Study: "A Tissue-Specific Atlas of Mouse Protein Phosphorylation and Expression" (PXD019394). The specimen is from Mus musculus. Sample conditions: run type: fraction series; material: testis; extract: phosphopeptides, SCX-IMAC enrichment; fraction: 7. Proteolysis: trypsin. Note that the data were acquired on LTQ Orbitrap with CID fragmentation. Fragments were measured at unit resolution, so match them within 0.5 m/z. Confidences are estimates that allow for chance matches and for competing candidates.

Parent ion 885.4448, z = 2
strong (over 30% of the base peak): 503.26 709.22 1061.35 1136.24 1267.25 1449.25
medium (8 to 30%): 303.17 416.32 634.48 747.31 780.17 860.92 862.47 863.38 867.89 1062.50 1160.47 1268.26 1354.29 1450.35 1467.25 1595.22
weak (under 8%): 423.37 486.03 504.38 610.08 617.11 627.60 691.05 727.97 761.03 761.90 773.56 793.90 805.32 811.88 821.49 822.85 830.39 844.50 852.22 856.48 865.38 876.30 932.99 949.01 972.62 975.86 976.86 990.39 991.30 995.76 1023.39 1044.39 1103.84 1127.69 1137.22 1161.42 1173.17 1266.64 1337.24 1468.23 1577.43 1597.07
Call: [-17.0265]-QLQEQVAQDLMSLQR (0.99)
Formula: C74H124N22O26S; Error: -1.5 ppm; Explained intensity: 64%; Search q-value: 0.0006; From protein: Nesprin-2 (Syne2, Q6ZWQ0); Location: 6740-6754; Organism: Mus musculus; Observed mass: 1768.875 Da
Identified fragments:
303.17 y2
416.32 y3
503.26 y4
634.48 y5
747.31 y6
862.47 y7
990.39 y8
1061.35 y9
1160.47 y10
773.56 y13 2+
610.08 b5
709.22 b6
780.17 b7
1023.39 b9
1136.24 b10
1267.25 b11
1354.29 b12
617.11 y5-NH3
1044.39 y9-NH3
876.30 precursor-H2O 2+
504.38 y4 isotope
1062.50 y9 isotope
1137.22 b10 isotope
1161.42 y10 isotope
1268.26 b11 isotope